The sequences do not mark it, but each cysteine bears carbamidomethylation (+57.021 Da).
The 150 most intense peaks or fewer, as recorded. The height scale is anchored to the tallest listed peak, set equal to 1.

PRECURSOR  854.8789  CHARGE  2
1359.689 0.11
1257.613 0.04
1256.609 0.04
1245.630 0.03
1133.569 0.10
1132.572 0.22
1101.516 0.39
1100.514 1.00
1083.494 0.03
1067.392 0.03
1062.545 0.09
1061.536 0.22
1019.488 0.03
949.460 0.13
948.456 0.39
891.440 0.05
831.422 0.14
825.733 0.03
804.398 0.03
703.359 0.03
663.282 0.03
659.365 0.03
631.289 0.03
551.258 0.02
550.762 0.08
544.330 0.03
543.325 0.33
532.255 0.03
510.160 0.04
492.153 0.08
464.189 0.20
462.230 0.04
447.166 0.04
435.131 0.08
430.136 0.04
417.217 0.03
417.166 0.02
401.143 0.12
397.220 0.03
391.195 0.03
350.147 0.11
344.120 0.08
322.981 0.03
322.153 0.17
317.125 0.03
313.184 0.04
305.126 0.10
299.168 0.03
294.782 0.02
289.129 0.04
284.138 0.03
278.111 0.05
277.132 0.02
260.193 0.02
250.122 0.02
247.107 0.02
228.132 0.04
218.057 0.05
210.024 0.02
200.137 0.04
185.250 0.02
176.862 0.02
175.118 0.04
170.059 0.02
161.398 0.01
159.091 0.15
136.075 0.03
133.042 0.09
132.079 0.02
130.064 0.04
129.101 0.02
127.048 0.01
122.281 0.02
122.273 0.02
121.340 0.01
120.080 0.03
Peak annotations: immonium C(cam) = 133.042, immonium Y = 136.075, y1 = 175.118, int. CGV = 317.125, b3-H2O = 435.131, b4-H2O = 492.153, b4 = 510.160, y10 2+ = 550.762, y5 = 659.365, y7 = 831.422, y10-NH3 = 1083.494, y10 = 1100.514, y10 13C = 1101.516, y12 = 1256.609, y12 13C = 1257.613
Leading candidate: EYCGVPGDGDEELLR
Estimated confidence: 90%
Chemical formula: C71H109N19O28S
Intensity explained: 36%
Bonds covered: 6 of 14
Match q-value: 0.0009
From protein: Protein AMBP (AMBP, P02760)
Position in protein: 335-349
Species: Homo sapiens
Order not shown by the fragments: E1-C3, P6-D8, G9-D10, E11-L14
Further peaks fit a co-eluting peptide: WYNLAIGSTCPWLK (2+, m/z 854.93): y2 = 260.193, b2 = 350.147, b3 = 464.189, y4 = 543.325, y5 = 703.359, y6 = 804.398, y8 = 948.456, y9 = 1061.536, y10 = 1132.572

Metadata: The sample originates from Homo sapiens. Experimental condition: material: urine; time: within 72 hours of birth; extract: MStern Blotting tryptic digest. For digestion, trypsin was used. Spectra were acquired by HCD fragmentation; the instrument was Q Exactive.